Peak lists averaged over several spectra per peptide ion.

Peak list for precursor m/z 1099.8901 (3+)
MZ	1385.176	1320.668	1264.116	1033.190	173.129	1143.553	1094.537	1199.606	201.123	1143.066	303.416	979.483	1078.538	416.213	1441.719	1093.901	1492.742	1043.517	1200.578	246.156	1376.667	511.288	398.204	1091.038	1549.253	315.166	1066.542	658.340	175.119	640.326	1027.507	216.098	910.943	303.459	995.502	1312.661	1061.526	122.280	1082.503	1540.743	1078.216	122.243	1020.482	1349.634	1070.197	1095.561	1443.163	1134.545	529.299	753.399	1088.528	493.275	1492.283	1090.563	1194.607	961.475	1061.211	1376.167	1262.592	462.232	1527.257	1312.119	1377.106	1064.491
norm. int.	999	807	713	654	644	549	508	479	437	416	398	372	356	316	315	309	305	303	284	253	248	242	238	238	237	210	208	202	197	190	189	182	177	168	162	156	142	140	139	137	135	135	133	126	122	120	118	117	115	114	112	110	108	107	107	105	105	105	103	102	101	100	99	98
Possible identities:
* TVNTLEIELQAQHSLRDSLENTLTESEAR (99%)
Modifications: none
Theoretical neutral mass: 3296.6484 Da
Matched intensity: 71%
Bonds covered: 17 of 28
Residues whose order the peaks leave open: T1-V2, Q10-A11, S14-D17, L19-E20, N21-E25, S26-E27
Peak identities: 173.13 [a2], 175.12 [y1], 201.12 [b2], 216.10 [int(NT)], 246.16 [y2], 315.17 [b3], 398.20 [b4-H2O], 416.21 [b4], 462.23 [y4], 511.29 [b5-H2O], 529.30 [b5], 640.33 [b6-H2O], 658.34 [b6], 753.40 [b7-H2O], 910.94 [y16(2+)], 979.48 [y17(2+)], 1020.48 [y9], 1033.19 [y27(3+)], 1043.52 [y18(2+)], 1066.54 [b19-NH3(2+)], 1093.90 [prec-H2O(3+)], 1134.55 [y20-NH3(2+)], 1143.07 [y20(2+)], 1143.55 [y20(2+) isotope], 1194.61 [b11-H2O], 1199.61 [y21(2+)], 1262.59 [y11], 1264.12 [y22(2+)], 1312.12 [y23-NH3(2+)], 1320.67 [y23(2+)], 1349.63 [y12], 1376.17 [y24-H2O(2+)], 1376.67 [y24-NH3(2+)], 1385.18 [y24(2+)], 1441.72 [y25(2+)], 1492.28 [y26(2+)], 1540.74 [y27-NH3(2+)], 1549.25 [y27(2+)]

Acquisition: Organism(s): Escherichia coli. Precursor fragmentation: HCD.